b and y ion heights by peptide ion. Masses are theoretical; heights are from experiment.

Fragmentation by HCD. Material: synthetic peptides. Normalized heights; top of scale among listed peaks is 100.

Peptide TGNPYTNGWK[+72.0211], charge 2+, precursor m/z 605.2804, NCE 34
159.076	1 [b2];
370.172	1 [b4];
533.235	1 [b5];
554.757	6 [y9++];
576.278	21 [y4];
748.326	100 [b7]

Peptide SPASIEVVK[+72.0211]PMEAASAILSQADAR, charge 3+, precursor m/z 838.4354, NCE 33
175.119	24 [y1];
181.095	2 [y3++];
185.092	5 [b2];
246.156	64 [y2];
256.129	15 [b3];
343.161	11 [b4];
361.183	9 [y3];
432.220	13 [y4];
437.243	1 [y8++];
456.245	10 [b5];
492.274	27 [b9++];
540.800	21 [b10++];
560.279	26 [y5];
585.288	22 [b6];
606.321	6 [b11++];
647.311	100 [y6];
670.842	12 [b12++];
684.356	33 [b7];
706.361	10 [b13++];
741.879	3 [b14++];
760.395	95 [y7];
765.883	2 [y15++];
783.425	52 [b8];
873.479	65 [y8];
944.516	34 [y9];
983.541	74 [b9];
1031.548	56 [y10];
1080.594	1 [b10];
1102.585	33 [y11];
1173.622	22 [y12];
1211.634	6 [b11];
1213.633	2 [y23++];
1302.665	14 [y13];
1340.677	2 [b12];
1411.714	1 [b13];
1433.705	4 [y14];
1482.751	1 [b14];
1530.758	12 [y15];
1640.820	1 [b16]

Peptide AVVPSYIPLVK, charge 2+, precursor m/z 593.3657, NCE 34
147.113	9 [y1];
171.113	81 [b2];
246.181	11 [y2];
270.181	8 [b3];
359.265	2 [y3];
456.318	100 [y4];
458.779	59 [y8++];
508.313	2 [y9++];
569.402	10 [y5];
730.413	2 [b7];
732.465	20 [y6];
819.497	45 [y7];
916.550	67 [y8];
1015.619	4 [y9]

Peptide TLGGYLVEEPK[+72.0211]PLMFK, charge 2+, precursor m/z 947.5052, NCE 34
147.113	31 [y1];
215.139	24 [b2];
294.181	9 [y2];
329.182	39 [b4];
492.245	15 [b5];
645.344	25 [y10++];
701.886	12 [y11++];
811.929	81 [y13++];
833.440	15 [b8];
1259.652	34 [b11];
1289.681	100 [y10];
1402.765	20 [y11];
1565.828	15 [y12];
1622.850	11 [y13]

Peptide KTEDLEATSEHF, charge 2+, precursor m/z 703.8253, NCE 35
166.086	19 [y1];
230.150	19 [b2];
303.145	100 [y2];
359.193	7 [b3];
432.188	7 [y3];
474.219	15 [b4];
519.220	19 [y4];
587.304	7 [b5];
620.267	19 [y5];
621.286	15 [b11++];
691.305	22 [y6];
716.346	7 [b6];
787.383	7 [b7];
820.347	15 [y7];
888.431	4 [b8];
933.431	11 [y8];
1048.458	7 [y9];
1104.505	11 [b10];
1177.501	11 [y10]

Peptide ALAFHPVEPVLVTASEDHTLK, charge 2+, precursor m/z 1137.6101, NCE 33
147.113	31 [y1];
185.128	25 [b2];
256.166	49 [b3];
498.303	28 [y4];
540.293	82 [b5];
1001.490	32 [y9];
1409.763	44 [y13];
1734.927	100 [y16]

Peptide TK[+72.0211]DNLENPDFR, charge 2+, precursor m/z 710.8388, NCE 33
175.119	17 [y1];
302.171	26 [b2];
322.187	77 [y2];
417.198	16 [b3];
437.214	3 [y3];
531.241	5 [b4];
534.267	31 [y4];
644.325	5 [b5];
648.310	35 [y5];
777.353	41 [y6];
890.437	23 [y7];
1004.480	34 [y8];
1119.506	100 [y9];
1319.623	3 [y10]

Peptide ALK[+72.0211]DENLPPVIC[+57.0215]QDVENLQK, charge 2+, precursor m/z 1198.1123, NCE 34
147.113	33 [y1];
185.128	62 [b2];
385.245	100 [b3];
502.298	40 [y4];
631.341	56 [y5];
730.409	41 [y6];
845.436	44 [y7];
856.441	38 [b7]

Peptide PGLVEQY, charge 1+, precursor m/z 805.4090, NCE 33
155.081	35 [b2];
182.081	6 [y1];
268.166	100 [b3];
310.140	9 [y2];
367.234	38 [b4];
439.182	3 [y3];
496.277	29 [b5];
538.251	2 [y4];
624.335	14 [b6]

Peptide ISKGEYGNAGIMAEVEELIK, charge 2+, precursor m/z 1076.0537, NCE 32
147.113	50 [y1];
260.197	50 [y2];
329.218	17 [b3];
373.281	33 [y3];
386.240	17 [b4];
502.324	33 [y4];
515.282	56 [b5];
631.366	39 [y5];
646.819	6 [b13++];
678.346	44 [b6];
711.340	22 [b14++];
730.435	33 [y6];
735.367	17 [b7];
760.874	11 [b15++];
825.396	17 [b16++];
849.410	33 [b8];
859.477	22 [y7];
889.917	33 [b17++];
920.447	39 [b9];
930.514	44 [y8];
975.996	100 [y18++];
977.469	22 [b10];
1019.512	56 [y19++];
1061.555	89 [y9];
1090.553	44 [b11];
1174.639	17 [y10];
1221.593	17 [b12];
1231.660	78 [y11];
1292.630	11 [b13];
1302.697	39 [y12];
1416.740	22 [y13];
1421.673	17 [b14];
1473.762	56 [y14];
1520.741	11 [b15];
1636.825	22 [y15];
1822.889	11 [y17]

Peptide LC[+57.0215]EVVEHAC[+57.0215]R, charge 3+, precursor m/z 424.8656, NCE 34
175.119	42 [y1];
272.126	35 [y4++];
274.122	10 [b2];
335.150	17 [y2];
336.648	12 [y5++];
386.182	20 [y6++];
403.165	5 [b3];
406.187	58 [y3];
434.205	2 [b7++];
435.716	11 [y7++];
500.237	5 [y8++];
502.233	1 [b4];
543.246	92 [y4];
580.253	7 [y9++];
672.288	93 [y5];
771.357	100 [y6];
870.425	50 [y7];
999.468	8 [y8]

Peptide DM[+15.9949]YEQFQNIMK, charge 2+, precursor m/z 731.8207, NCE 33
147.113	29 [y1];
263.070	100 [b2];
278.153	33 [y2];
391.237	9 [y3];
426.133	21 [b3];
505.280	27 [y4];
555.176	6 [b4];
633.339	19 [y5];
683.234	3 [b5];
780.407	37 [y6];
830.303	3 [b6];
908.466	26 [y7];
1037.508	37 [y8];
1200.572	51 [y9]